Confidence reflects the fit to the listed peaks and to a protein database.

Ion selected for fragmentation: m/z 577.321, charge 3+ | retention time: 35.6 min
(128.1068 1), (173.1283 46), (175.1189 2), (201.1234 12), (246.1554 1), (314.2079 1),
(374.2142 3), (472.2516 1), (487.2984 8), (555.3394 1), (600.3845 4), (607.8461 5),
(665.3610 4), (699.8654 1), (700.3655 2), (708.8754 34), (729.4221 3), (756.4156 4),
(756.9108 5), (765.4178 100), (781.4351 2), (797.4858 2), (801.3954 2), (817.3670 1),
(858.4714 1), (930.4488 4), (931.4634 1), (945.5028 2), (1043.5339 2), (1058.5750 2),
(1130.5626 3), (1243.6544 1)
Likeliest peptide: SILSDRLSEEILQAR - almost certain
PTMs: none | Intensity explained: 94% | Cleavages seen: 13 of 14 | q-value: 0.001 | Protein match: threonine ammonia-lyase (Amuc_0585, B2UPE5) | Location: 21-35 | Specificity: one end was not made by the enzyme | Residues whose order the peaks leave open: S1-I2
Fragment ions:
765.4178,y_13++
173.1283,a_2
708.8754,y_12++
201.1234,b_2
487.2984,y_4
607.8461,y_10++
756.9108,y_13-NH3++
756.4156,y_13-H2O++
600.3845,y_5
665.3610,y_11++
374.2142,y_3
729.4221,y_6
1130.5626,b_10
945.5028,y_8
700.3655,y_12-NH3++
1058.5750,y_9
175.1189,y_1
699.8654,y_12-H2O++
246.1554,y_2
858.4714,y_7
314.2079,b_3
472.2516,internal LSDR
1243.6544,b_11

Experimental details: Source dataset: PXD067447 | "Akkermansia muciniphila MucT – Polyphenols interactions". The sample was taken from Akkermansia muciniphila ATCC BAA-835. Conditions of this sample: strain: MucT (ATCC BAA-835); material: cells; medium: basal medium; treatment: vehicle control; time: 12 h. Digested with trypsin. Recorded with HCD fragmentation (instrument: Orbitrap Exploris 480).